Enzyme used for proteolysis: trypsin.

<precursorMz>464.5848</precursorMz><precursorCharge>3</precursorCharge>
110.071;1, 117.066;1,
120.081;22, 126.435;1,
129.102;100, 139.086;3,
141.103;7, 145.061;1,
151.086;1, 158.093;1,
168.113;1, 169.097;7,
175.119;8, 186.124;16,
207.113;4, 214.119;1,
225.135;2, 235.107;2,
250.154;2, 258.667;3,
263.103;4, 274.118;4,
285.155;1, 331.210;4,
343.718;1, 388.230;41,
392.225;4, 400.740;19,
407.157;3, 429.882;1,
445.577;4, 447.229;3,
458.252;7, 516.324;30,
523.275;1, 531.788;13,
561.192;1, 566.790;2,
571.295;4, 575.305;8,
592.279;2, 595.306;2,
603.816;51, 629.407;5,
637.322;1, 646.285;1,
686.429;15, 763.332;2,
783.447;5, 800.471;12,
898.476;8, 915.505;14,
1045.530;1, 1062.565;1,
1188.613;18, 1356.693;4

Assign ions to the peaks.
603.82 → y12^2
388.23 → y4
516.32 → y5
120.08 → immonium F
400.74 → y8^2
1188.61 → y12-H2O
186.12 → b2
686.43 → y7
915.51 → y9
531.79 → y10^2
800.47 → y8
575.31 → y11^2
175.12 → y1
898.48 → y9-NH3
169.10 → b2-NH3
458.25 → y9^2
629.41 → y6
783.45 → y8-NH3
392.23 → y8-NH3^2
207.11 → int. SF-CO
331.21 → y3
445.58 → y13^3
263.10 → int. FD
407.16 → int. GSFD
258.67 → y5^2
592.28 → b6
235.11 → int. SF
250.15 → y5-NH3^2
566.79 → y11-NH3^2
225.14 → b3-H2O
763.33 → b8
595.31 → y12-NH3^2
168.11 → b2-H2O
214.12 → int. GGV
523.28 → y10-NH3^2
1062.57 → y10
343.72 → y7^2
1045.53 → y10-NH3
117.07 → int. GS-CO
285.16 → int. NGL
145.06 → int. GS
158.09 → y1-NH3

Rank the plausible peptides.
GKGSFDNGLKGGVR [0.99]